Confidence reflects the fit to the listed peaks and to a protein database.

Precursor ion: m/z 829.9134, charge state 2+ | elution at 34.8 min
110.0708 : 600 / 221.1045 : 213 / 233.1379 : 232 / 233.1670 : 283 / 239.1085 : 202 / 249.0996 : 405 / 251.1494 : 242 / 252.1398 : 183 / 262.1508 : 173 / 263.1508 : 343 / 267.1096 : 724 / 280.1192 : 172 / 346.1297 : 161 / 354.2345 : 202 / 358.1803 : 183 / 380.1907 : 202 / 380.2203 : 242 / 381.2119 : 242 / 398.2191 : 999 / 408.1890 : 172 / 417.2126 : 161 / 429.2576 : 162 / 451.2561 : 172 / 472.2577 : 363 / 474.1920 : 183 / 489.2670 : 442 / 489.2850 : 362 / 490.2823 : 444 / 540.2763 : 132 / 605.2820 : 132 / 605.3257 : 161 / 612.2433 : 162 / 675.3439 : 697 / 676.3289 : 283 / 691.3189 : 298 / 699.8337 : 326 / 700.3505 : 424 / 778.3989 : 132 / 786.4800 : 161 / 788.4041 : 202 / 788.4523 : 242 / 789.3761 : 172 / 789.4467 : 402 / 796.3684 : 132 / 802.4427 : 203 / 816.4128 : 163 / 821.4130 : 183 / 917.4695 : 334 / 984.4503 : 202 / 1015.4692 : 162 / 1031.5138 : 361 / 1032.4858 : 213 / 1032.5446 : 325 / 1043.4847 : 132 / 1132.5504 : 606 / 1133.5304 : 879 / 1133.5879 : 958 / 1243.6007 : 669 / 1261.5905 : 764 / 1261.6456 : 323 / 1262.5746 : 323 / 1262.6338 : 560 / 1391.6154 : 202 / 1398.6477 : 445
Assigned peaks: y2 +SR at 262.1508; y4 +QV at 489.2850; y6 +AD at 675.3439; y8 +EI at 917.4695; y9 +N at 1031.5138; y10 +T at 1132.5504; y11 +E at 1261.5905; y12 +H at 1398.6477; y12(2+) at 699.8337; b3 +FLH at 398.2191; y4-NH3 at 472.2577; y11-H2O at 1243.6007; y12-NH3(2+) at 691.3189; a2 at 233.1670; int. LHE at 380.1907; imm H at 110.0708
Candidates, best first: {"FLHETNEIADQVSR": "99%"}
Chemical formula: C71H111N21O25
Error: +3.8 ppm
Share of listed intensity explained: 36%
Bond coverage: 8 of 13
Organism: Mus musculus
Measured neutral mass: 1657.812 Da
Stretches of unproven order: F1-L2, E7-I8, A9-D10, Q11-V12, S13-R14

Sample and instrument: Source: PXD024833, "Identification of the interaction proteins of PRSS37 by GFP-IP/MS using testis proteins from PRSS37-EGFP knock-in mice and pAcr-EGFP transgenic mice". Biological source: Mus musculus. Recorded for this sample: material: testis; genotype: PRSS37-EGFP knock-in heterozygous; extract: anti-GFP immunoprecipitation. Digestion protease: trypsin. The instrument was TripleTOF 5600.